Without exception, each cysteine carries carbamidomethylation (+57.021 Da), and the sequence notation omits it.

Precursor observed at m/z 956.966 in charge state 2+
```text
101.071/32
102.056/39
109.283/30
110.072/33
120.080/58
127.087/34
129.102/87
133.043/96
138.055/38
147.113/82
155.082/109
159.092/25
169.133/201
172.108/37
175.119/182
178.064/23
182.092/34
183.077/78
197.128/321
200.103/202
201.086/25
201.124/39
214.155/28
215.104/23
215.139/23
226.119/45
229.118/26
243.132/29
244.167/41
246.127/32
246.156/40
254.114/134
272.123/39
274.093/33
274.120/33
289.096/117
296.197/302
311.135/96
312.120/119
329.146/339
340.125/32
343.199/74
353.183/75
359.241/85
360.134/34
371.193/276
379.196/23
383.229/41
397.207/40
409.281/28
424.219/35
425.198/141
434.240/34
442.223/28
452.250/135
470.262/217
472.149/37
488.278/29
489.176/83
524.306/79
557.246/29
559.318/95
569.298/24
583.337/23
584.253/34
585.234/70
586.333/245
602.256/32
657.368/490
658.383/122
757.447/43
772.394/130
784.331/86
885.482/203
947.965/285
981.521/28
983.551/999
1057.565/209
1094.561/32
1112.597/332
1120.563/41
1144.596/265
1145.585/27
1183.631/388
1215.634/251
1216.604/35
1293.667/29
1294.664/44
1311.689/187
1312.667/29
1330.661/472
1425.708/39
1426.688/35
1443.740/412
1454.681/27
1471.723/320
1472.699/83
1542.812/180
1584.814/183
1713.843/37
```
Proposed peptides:
1. QAELCQAEPEVVAELAR (confidence 90%)
Molecular formula: C80H133N23O29S; Backbone bonds with an ion: 14 of 16; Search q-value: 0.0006; Protein's organism: Homo sapiens; Measured neutral mass: 1911.917 Da; Residues the ladder does not order: Q1-A2, P9-E10
Explained peaks: 175.119 y1; 246.156 y2; 359.241 y3; 488.278 y4; 559.318 y5; 658.383 y6; 757.447 y7; 983.551 y9; 1112.597 y10; 1183.631 y11; 1311.689 y12; 1471.723 y13; 1584.814 y14; 1713.843 y15; 200.103 b2; 329.146 b3; 442.223 b4; 602.256 b5; 1293.667 y12-18; 1294.664 y12-17; 1454.681 y13-17; 182.092 b2-18; 183.077 b2-17; 311.135 b3-18; 312.120 b3-17; 424.219 b4-18; 425.198 b4-17; 584.253 b5-18; 585.234 b5-17; 784.331 b7-17; 101.071 a1; 172.108 a2; 947.965 p-18^2+; 201.086 int(AE); 201.124 int(EV-28); 215.139 int(EL-28); 229.118 int(EV); 243.132 int(EL); 246.127 int(LC-28); 274.120 int(LC); 289.096 int(CQ); 360.134 int(CQA); 489.176 int(CQAE); 102.056 immonium E; 133.043 immonium C(cam)

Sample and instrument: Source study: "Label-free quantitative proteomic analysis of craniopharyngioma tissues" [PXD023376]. Sample species: Homo sapiens. Recorded for this sample: material: tumor tissue; clinical group: adamantinomatous craniopharyngioma. Protease used: trypsin. Data were collected with HCD fragmentation on Q Exactive Plus.